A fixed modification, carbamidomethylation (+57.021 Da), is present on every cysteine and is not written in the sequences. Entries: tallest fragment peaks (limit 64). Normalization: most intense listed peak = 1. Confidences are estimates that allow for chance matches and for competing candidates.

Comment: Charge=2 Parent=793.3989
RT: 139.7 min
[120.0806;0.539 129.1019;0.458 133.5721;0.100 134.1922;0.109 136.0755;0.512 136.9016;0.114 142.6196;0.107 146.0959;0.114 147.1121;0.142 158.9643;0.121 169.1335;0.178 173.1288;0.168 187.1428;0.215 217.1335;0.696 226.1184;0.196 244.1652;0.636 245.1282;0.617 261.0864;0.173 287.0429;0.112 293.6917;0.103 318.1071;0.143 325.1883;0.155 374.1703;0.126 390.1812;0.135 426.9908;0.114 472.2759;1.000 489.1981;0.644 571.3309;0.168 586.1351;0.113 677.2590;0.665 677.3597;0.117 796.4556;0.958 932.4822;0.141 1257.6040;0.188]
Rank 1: [+26.0157]-FAEDMGIPQVPVEK
Confidence: good
PTMs: an acetaldehyde adduct on the N-terminus; Calculated mass: 1584.7858 Da; Intensity explained: 63%; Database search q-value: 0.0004; Protein match: Isoaspartyl peptidase/L-asparaginase (Asrgl1, Q8C0M9); Location: 142-155; Species: Mus musculus; Neutral mass: 1584.783 Da; Order taken from the database: F1-A2, M5-G6, P8-V10, P11-E13
Marked peaks:
120.0806  imm. F
129.1019  y1-H2O
146.0959  a1
147.1121  y1
217.1335  a2
226.1184  int(PQ)
245.1282  b2
325.1883  int(PQV)
374.1703  b3
472.2759  y4
489.1981  b4
677.2590  b6
796.4556  y7

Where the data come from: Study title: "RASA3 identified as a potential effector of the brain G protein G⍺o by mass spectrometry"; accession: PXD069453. Material from Mus musculus was analysed. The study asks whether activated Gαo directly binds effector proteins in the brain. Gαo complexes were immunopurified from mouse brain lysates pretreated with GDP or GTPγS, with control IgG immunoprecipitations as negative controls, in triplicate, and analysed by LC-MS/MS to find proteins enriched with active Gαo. Recorded for this sample: material: whole brain lysate immunoprecipitate; treatment: anti-Gαo IP, GTPγS; dose: 100 µM nucleotide; extract: gel plug in-gel tryptic digest. The proteins underwent trypsin digestion. Run on Q Exactive Plus, fragmented with HCD.